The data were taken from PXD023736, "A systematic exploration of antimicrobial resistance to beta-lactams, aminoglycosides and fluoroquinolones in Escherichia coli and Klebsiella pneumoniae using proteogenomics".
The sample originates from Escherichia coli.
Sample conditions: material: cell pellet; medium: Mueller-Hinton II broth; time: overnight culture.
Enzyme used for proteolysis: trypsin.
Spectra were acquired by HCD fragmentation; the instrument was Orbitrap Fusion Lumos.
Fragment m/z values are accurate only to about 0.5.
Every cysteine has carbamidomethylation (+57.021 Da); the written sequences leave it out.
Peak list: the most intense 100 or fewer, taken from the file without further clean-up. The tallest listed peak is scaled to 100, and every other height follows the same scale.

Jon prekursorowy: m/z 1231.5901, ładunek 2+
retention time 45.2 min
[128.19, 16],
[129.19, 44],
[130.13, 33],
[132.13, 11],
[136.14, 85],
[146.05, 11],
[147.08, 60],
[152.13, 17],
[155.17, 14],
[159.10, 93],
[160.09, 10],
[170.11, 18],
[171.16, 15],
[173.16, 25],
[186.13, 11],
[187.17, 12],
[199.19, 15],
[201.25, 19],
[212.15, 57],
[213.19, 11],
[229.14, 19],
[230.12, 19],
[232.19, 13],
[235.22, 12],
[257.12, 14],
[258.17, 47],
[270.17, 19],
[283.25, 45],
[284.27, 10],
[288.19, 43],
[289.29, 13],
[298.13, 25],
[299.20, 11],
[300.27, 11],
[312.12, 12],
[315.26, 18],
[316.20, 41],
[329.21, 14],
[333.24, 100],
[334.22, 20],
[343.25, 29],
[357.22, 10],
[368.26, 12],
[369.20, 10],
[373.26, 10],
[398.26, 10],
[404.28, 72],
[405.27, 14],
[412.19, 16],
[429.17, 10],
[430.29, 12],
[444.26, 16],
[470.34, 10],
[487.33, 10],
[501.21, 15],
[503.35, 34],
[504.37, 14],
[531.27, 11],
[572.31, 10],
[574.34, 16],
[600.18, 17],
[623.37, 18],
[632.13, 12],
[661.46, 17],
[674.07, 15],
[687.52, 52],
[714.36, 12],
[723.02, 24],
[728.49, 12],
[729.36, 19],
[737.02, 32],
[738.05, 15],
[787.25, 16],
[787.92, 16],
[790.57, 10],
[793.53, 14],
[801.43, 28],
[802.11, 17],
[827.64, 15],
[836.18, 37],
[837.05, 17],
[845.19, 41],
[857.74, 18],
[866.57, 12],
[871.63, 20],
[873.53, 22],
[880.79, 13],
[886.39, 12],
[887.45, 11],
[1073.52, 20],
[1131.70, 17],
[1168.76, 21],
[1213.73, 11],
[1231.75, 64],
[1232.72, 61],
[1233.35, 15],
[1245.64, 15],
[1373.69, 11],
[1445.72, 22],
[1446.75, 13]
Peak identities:
333.24  y2
159.10  W immonium
404.28  y3
147.08  y1
129.19  y1-H2O
316.20  y2-NH3
503.35  y4
173.16  a2
298.13  b3
1445.72  b12
1073.52  b9
270.17  a3
201.25  b2
315.26  y2-H2O
1131.70  y19^2+
661.46  y6
574.34  y5
412.19  b4
504.37  y4 isotope
405.27  y3 isotope
1446.75  b12 isotope
866.57  y14^2+
714.36  b7-NH3
790.57  y7
Plausible peptides:
1) VTPNMSTWRPCDQVESAVAWK | 99%
Mods: only the fixed ones
Formula: C107H164N30O33S2
Theoretical neutral mass: 2461.1519 Da
Mass error: +5.6 ppm
Protein: Transketolase 1 (tktA, P27302)
Location: 484-504
Order taken from the database: V1-T2, M5-T7, W8-R9, P10-D12, Q13-V14